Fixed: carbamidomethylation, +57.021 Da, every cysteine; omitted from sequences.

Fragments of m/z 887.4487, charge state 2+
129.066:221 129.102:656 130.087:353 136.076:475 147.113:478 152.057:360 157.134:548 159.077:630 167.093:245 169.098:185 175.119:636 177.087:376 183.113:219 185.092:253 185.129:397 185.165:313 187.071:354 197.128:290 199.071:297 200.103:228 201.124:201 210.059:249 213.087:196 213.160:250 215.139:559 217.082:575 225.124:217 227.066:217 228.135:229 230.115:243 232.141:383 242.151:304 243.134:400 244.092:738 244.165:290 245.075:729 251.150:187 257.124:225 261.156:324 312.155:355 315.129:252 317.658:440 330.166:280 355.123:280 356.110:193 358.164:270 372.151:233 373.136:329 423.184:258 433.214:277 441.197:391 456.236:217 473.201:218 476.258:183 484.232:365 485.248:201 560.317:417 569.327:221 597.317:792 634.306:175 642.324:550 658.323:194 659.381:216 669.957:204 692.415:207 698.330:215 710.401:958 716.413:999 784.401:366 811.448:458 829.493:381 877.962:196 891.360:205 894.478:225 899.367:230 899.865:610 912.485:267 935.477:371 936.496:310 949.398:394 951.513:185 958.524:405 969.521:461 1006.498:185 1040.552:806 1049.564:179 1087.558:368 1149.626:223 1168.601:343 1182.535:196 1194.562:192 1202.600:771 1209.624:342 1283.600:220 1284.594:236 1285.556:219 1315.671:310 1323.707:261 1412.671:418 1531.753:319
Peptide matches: {"ELSELDEEIGVTNAVR": "firm, 99%"}
Elemental formula: C74H124N20O30; Calculated mass: 1772.8792 Da; Error: +2.0 ppm; Share of listed intensity explained: 21%; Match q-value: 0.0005; Source protein: Large ribosomal subunit protein mL46 (mrpl-46, C0VXV6); Neutral mass: 1772.883 Da
Identified fragments:
ion	m/z
y7+	716.413
y11+	1202.600
y1+	175.119
a2+	215.139
y5+	560.317
y9+	958.524
b2+	243.134
b4-H2O+	441.197
y8+	829.493
y10+	1087.558
b3-H2O+	312.155
y14+	1531.753
y12+	1315.671
b3+	330.166
internal ELD	358.164
b2-H2O+	225.124
y6+	659.381

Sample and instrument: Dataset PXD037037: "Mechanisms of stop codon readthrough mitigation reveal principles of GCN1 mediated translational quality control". Species in the dataset: Caenorhabditis elegans and Homo sapiens. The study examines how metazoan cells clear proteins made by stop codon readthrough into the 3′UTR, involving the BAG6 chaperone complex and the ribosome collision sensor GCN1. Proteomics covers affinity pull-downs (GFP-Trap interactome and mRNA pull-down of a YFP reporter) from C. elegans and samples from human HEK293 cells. The protease here was trypsin. How were the spectra acquired? On Q Exactive HF, using HCD.